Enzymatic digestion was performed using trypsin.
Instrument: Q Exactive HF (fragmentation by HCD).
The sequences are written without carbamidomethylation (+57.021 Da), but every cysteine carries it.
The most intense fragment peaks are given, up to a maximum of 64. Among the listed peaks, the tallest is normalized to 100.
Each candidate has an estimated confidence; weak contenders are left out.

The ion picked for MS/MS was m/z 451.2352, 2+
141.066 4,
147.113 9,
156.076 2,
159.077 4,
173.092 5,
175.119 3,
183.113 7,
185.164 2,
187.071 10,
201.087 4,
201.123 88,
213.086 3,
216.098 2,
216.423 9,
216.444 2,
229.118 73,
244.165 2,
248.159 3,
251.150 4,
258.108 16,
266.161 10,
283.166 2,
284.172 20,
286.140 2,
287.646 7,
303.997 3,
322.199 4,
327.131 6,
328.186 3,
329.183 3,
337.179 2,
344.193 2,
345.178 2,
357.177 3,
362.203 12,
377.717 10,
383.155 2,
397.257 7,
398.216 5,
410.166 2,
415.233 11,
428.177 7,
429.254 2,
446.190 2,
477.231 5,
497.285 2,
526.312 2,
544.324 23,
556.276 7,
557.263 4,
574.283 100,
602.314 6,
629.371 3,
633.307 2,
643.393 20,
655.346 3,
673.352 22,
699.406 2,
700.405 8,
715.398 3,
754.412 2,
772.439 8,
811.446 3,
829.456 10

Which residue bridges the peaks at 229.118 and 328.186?
Taking the difference yields 99.068, in agreement with valine (V), residue mass 99.068.

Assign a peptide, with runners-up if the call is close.
DLVPDNTK
How sure: very strong

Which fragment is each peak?
147.11 y_1, 248.16 y_2, 362.20 y_3, 477.23 y_4, 574.28 y_5, 287.65 y_5^2+, 673.35 y_6, 337.18 y_6^2+, 229.12 b_2, 328.19 b_3, 344.19 y_3-H2O, 345.18 y_3-NH3, 556.28 y_5-H2O, 655.35 y_6-H2O, 201.12 a_2, 213.09 internal PD, 216.10 internal NT, 327.13 internal PDN, 428.18 internal PDNT

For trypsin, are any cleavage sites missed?
No, none.